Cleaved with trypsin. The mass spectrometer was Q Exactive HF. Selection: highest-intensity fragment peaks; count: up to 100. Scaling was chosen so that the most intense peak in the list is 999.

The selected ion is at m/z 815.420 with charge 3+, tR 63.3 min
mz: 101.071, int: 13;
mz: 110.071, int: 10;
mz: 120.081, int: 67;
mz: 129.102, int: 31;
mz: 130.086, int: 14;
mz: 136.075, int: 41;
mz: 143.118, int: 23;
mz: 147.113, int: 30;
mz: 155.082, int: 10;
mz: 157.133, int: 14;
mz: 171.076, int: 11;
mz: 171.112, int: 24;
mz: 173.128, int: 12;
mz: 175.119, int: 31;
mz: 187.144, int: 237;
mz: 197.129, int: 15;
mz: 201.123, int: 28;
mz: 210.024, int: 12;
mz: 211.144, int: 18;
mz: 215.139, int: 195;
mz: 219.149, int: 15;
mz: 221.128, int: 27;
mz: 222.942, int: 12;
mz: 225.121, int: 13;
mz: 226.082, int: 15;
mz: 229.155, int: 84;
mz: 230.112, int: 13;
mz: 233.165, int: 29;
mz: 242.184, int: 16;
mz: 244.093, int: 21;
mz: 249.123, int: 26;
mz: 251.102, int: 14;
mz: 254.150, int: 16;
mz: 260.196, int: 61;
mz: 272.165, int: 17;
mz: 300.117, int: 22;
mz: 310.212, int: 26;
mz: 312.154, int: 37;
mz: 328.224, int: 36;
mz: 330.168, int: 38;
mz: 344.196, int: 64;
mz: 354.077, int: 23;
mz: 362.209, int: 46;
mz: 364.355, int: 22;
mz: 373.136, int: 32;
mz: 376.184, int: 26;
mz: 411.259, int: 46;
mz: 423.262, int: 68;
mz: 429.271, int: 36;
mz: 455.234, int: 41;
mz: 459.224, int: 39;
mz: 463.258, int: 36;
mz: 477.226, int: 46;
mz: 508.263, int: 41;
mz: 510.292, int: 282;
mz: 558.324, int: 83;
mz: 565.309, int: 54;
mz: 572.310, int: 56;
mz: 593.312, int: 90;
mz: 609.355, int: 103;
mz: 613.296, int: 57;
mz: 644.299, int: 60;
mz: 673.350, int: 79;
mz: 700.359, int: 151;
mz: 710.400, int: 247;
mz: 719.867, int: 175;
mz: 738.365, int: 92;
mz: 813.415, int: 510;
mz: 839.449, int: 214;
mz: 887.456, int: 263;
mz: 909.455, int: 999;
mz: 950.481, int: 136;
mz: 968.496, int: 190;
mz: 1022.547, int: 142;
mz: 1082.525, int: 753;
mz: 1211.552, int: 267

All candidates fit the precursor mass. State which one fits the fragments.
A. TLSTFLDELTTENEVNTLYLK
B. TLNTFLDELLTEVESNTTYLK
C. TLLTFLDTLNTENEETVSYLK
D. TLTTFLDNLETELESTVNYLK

Answer C: TLLTFLDTLNTENEETVSYLK.

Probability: 99%
Assignments: 147.11 y1, 260.20 y2, 423.26 y3, 510.29 y4, 609.36 y5, 710.40 y6, 839.45 y7, 968.50 y8, 1082.53 y9, 215.14 b2, 328.22 b3, 429.27 b4, 129.10 y1-H2O, 130.09 y1-NH3, 242.18 y2-H2O, 950.48 y8-H2O, 197.13 b2-H2O, 310.21 b3-H2O, 411.26 b4-H2O, 558.32 b5-H2O, 187.14 a2, 173.13 int. TV-CO, 201.12 int. TV, 221.13 int. TF-CO, 226.08 int. EN-H2O, 244.09 int. EN, 249.12 int. TF, 251.10 int. SY, 312.15 int. LDT-H2O, 330.17 int. LDT, 344.20 int. LTF-H2O, 362.21 int. LTF, 373.14 int. ENE, 376.18 int. FLD, 463.26 int. VSYL, 120.08 Imm-F, 136.08 Imm-Y